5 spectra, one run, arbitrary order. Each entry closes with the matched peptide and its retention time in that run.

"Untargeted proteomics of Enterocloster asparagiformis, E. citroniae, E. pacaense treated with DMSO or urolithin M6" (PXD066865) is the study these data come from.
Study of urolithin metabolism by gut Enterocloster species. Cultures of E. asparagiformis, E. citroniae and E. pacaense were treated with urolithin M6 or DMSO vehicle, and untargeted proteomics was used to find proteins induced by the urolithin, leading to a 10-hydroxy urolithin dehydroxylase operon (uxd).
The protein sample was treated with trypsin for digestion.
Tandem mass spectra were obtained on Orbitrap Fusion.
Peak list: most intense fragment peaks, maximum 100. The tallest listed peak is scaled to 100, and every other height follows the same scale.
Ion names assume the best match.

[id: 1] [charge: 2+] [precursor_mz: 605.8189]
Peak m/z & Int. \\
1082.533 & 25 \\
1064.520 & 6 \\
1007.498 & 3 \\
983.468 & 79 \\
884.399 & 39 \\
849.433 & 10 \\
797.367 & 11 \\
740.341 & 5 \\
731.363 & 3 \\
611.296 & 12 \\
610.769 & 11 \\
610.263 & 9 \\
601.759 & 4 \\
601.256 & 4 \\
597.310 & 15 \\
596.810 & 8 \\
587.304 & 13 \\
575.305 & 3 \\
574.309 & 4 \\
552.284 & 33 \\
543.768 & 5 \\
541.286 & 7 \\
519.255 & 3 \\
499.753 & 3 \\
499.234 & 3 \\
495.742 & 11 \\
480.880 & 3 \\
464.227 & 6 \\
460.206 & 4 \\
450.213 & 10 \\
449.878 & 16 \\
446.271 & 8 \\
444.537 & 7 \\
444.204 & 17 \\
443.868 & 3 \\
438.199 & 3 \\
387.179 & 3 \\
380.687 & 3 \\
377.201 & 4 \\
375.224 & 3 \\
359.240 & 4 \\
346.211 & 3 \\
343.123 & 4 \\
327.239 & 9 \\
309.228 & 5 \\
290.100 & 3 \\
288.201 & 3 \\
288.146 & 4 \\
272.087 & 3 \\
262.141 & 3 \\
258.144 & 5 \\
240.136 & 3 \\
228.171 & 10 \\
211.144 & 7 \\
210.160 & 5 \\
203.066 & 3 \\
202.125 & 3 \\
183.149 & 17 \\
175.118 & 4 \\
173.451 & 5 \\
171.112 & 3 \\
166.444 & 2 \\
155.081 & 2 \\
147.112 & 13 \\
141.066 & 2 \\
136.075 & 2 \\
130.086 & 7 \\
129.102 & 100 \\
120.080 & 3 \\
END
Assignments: 147.112 = y1 +K | 377.201 = y3 +TE | 464.227 = y4 +S | 611.296 = y5 +F | 740.341 = y6 +E | 797.367 = y7 +G | 884.399 = y8 +S | 983.468 = y9 +V | 1082.533 = y10 +V | 228.171 = b2 +KV | 327.239 = b3 +V | 1064.520 = b10 | 129.102 = y1-H2O | 130.086 = y1-NH3 | 258.144 = y2-H2O | 210.160 = b2-H2O | 211.144 = b2-NH3 | 309.228 = b3-H2O | 596.810 = precursor-H2O^2 | 597.310 = precursor-NH3^2 | 120.080 = Imm-F
Leading candidate: KVVSGEFSTEK, 99%
RT: 39.6 min

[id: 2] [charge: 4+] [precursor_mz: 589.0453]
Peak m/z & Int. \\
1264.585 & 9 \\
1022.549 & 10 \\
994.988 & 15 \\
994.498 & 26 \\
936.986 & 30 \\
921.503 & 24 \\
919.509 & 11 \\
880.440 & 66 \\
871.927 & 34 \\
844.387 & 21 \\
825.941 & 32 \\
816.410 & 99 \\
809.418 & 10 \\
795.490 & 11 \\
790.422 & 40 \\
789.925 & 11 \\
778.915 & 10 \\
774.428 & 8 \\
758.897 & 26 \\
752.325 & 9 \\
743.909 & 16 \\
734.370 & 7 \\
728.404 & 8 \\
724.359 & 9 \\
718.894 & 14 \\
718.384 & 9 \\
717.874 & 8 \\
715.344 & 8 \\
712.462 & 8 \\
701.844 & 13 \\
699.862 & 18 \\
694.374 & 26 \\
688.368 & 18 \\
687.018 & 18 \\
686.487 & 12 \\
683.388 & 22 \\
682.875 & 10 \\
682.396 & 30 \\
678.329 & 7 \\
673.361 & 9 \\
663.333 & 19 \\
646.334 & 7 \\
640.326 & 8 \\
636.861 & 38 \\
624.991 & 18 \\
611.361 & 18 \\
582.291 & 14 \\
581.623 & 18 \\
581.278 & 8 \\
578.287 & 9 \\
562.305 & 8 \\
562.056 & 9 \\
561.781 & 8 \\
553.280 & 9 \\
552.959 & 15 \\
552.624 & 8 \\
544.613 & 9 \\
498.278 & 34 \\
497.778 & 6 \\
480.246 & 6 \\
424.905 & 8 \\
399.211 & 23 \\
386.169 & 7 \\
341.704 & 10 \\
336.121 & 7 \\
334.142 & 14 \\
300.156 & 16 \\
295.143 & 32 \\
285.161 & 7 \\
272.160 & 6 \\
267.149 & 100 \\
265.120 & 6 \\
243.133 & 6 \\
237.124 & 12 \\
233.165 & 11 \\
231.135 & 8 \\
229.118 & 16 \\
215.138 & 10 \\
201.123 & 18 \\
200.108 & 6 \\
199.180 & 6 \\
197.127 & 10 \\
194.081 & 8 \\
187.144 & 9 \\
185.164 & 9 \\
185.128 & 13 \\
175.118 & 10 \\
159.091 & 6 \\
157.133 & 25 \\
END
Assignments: 175.118 = y1 +R | 399.211 = y3 +HS | 200.108 = y3^2 | 498.278 = y4 +V | 611.361 = y5 +I | 682.396 = y6 +A | 341.704 = y6^2 | 795.490 = y7 +I | 636.861 = y11^2 | 424.905 = y11^3 | 694.374 = y12^2 +D | 758.897 = y13^2 +E | 816.410 = y14^2 +D | 544.613 = y14^3 | 880.440 = y15^2 +Q | 936.986 = y16^2 +L | 624.991 = y16^3 | 994.498 = y17^2 +D | 663.333 = y17^3 | 687.018 = y18^3 +A | 295.143 = b2 +FF | 871.927 = y15-NH3^2 | 267.149 = a2 | 157.133 = int AI-CO | 185.128 = int AI | 201.123 = int DL-CO | 229.118 = int DL | 272.160 = int SAI | 300.156 = int ADL | 334.142 = int FAD
Leading candidate: FFADLQDEDYRSAIAIVHSR, 99%
RT: 109.9 min

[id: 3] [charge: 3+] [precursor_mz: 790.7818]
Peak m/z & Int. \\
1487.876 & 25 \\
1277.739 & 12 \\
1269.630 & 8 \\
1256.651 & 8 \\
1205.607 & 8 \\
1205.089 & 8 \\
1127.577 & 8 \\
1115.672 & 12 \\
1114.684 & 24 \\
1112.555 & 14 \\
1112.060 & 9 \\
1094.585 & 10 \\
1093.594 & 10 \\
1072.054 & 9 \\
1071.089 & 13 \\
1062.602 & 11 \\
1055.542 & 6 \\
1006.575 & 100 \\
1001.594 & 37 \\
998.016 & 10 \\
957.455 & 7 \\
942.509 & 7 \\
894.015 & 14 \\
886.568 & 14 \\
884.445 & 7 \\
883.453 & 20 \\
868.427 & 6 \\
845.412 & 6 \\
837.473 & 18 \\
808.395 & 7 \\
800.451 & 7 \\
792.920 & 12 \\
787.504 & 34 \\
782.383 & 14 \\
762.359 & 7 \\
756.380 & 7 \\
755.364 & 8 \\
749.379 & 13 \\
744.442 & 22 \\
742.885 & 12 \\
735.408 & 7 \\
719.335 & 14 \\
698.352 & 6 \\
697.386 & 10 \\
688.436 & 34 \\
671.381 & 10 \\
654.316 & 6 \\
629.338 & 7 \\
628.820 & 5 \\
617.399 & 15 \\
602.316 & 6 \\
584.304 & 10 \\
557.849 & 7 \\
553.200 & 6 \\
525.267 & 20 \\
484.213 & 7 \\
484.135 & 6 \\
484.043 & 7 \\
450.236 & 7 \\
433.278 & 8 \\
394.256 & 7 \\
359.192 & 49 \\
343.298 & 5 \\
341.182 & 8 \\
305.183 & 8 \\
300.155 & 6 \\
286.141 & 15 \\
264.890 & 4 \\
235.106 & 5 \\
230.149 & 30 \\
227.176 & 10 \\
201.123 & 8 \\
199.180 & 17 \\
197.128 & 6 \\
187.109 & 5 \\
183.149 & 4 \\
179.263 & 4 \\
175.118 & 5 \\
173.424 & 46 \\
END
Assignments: 305.183 = y3 +GTK | 433.278 = y4 +K | 617.399 = y6 +AL | 688.436 = y7 +A | 787.504 = y8 +V | 394.256 = y8^2 | 886.568 = y9 +V | 1001.594 = y10 +D | 1114.684 = y11 +L | 557.849 = y11^2 | 1277.739 = y12 +Y | 1487.876 = y14 +PL | 744.442 = y14^2 | 837.473 = y16^2 +GE | 894.015 = y17^2 +L | 1006.575 = y20^2 +PGA | 671.381 = y20^3 | 1071.089 = y21^2 +E | 230.149 = b2 +TK | 359.192 = b3 +E | 584.304 = b6 +PGA | 697.386 = b7 +L | 883.453 = b9 +GE | 1093.594 = b11 +PL | 1256.651 = b12 +Y | 628.820 = b12^2 | 742.885 = b14^2 +LD | 800.451 = y15-NH3^2 | 1062.602 = y21-NH3^2 | 341.182 = b3-H2O | 300.155 = int LGE | 525.267 = int PGALGE | 602.316 = int PLYLD
Leading candidate: TKEPGALGEPLYLDVVAALKGTK, 99%
RT: 131.9 min

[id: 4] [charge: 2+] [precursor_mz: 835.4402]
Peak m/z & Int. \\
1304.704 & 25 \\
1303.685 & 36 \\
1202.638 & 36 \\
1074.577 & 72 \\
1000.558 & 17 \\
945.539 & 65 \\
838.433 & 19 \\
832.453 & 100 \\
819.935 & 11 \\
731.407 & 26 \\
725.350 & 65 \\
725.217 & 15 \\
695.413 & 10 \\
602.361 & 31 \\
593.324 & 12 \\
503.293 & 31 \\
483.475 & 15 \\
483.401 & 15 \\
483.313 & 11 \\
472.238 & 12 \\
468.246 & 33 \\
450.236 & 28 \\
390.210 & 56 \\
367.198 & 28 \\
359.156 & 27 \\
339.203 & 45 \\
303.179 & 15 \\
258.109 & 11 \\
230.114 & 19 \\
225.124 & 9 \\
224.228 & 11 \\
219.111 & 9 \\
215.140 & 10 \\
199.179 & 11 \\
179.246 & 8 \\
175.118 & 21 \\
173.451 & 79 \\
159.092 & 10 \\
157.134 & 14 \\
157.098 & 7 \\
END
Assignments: 175.118 = y1 +R | 303.179 = y3 +GA | 390.210 = y4 +S | 503.293 = y5 +I | 602.361 = y6 +V | 731.407 = y7 +E | 832.453 = y8 +T | 945.539 = y9 +I | 1074.577 = y10 +E | 1202.638 = y11 +Q | 1303.685 = y12 +T | 367.198 = b4 | 468.246 = b5 +T | 725.350 = b7 +QE | 838.433 = b8 +I | 450.236 = b5-H2O | 339.203 = a4 | 215.140 = int IT | 230.114 = int TQ | 258.109 = int QE | 359.156 = int TQE | 472.238 = int ITQE
Leading candidate: (-17.03)-QAAITQEITEVISGAR, 99%
RT: 160.4 min

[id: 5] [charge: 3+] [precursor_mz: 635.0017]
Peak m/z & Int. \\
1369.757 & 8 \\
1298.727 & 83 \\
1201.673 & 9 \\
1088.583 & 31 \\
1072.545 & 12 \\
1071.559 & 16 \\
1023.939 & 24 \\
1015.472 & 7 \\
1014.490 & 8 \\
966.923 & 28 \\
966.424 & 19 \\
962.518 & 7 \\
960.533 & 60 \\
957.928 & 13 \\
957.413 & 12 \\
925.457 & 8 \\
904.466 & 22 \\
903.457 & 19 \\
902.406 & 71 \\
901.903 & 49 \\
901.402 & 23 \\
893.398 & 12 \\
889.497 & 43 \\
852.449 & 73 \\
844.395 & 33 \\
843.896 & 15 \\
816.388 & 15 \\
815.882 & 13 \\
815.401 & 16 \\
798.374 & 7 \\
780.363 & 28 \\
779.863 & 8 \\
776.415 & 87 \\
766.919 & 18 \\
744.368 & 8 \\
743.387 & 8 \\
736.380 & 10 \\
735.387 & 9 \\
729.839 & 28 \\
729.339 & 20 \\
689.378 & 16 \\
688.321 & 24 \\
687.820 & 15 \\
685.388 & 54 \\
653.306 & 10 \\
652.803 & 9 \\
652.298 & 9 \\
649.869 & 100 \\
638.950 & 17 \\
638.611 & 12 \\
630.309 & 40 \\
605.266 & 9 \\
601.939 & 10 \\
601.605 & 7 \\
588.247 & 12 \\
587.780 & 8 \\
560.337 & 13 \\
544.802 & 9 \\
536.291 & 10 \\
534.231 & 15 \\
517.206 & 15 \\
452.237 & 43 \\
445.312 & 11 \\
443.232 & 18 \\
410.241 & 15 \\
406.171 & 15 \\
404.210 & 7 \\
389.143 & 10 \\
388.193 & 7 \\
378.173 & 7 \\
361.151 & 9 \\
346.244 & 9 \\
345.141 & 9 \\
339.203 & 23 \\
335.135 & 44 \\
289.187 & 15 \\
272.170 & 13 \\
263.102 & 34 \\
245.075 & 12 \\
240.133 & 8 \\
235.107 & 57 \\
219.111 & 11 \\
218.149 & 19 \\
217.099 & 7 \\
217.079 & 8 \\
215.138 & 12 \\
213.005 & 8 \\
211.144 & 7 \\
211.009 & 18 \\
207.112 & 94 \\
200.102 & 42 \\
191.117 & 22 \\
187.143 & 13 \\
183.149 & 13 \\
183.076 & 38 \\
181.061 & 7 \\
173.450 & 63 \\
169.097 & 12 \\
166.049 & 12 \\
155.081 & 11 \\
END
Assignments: 218.149 = y2 +AK | 346.244 = y3 +K | 445.312 = y4 +V | 560.337 = y5 +D | 689.378 = y6 +E | 776.415 = y7 +S | 889.497 = y8 +I | 960.533 = y9 +A | 1088.583 = y10 +Q | 544.802 = y10^2 | 1201.673 = y11 +I | 1298.727 = y12 +P | 649.869 = y12^2 | 1369.757 = y13 +A | 685.388 = y13^2 | 766.919 = y14^2 +Y | 852.449 = y16^2 +GN | 200.102 = b2 +AQ | 534.231 = b5 +GNY | 605.266 = b6 +A | 815.401 = b8 +PI | 1014.490 = b10 +QA | 1071.559 = y10-NH3 | 536.291 = y10-NH3^2 | 183.076 = b2-NH3 | 517.206 = b5-NH3 | 588.247 = b6-NH3 | 798.374 = b8-NH3 | 925.457 = b9-H2O | 335.135 = int GNY | 339.203 = int PIQ | 406.171 = int GNYA | 410.241 = int APIQ
Leading candidate: AQGNYAPIQAISEDVKAK, 99%
RT: 86.7 min